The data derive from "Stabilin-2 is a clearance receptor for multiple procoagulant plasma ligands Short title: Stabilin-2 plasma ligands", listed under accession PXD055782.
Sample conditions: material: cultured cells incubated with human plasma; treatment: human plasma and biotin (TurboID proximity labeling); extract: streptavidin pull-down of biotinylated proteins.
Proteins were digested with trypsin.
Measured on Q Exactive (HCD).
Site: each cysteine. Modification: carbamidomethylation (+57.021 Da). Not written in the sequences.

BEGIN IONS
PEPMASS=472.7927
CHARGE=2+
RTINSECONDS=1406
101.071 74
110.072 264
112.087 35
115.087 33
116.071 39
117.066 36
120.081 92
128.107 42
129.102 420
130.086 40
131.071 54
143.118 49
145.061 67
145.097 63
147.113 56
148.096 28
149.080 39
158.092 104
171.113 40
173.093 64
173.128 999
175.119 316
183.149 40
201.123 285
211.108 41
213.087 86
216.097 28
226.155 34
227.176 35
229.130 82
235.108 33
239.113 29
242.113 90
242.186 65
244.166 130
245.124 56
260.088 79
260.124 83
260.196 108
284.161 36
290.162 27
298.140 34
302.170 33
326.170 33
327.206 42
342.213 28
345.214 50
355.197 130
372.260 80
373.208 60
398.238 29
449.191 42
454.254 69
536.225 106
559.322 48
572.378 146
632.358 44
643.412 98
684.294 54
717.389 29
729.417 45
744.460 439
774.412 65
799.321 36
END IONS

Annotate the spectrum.
147.113: y1 +K, 244.166: y2 +P, 372.260: y3 +K, 572.378: y5 +SI, 643.412: y6 +A, 744.460: y7 +T, 201.123: b2 +TV, 302.170: b3 +T, 373.208: b4 +A, 129.102: y1-H2O, 130.086: y1-NH3, 226.155: y2-H2O, 284.161: b3-H2O, 355.197: b4-H2O, 173.128: a2, 345.214: a4, 145.097: int. TA-CO, 173.093: int. TA, 242.113: int. TAS-H2O, 242.186: int. IK, 260.124: int. TAS

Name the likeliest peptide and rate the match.
TVTASIKPK (firm, 99%)

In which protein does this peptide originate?
Prolyl 3-hydroxylase 2 (P3H2, Q8IVL5), residues 629 to 637.

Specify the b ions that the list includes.
b2, b3 and b4.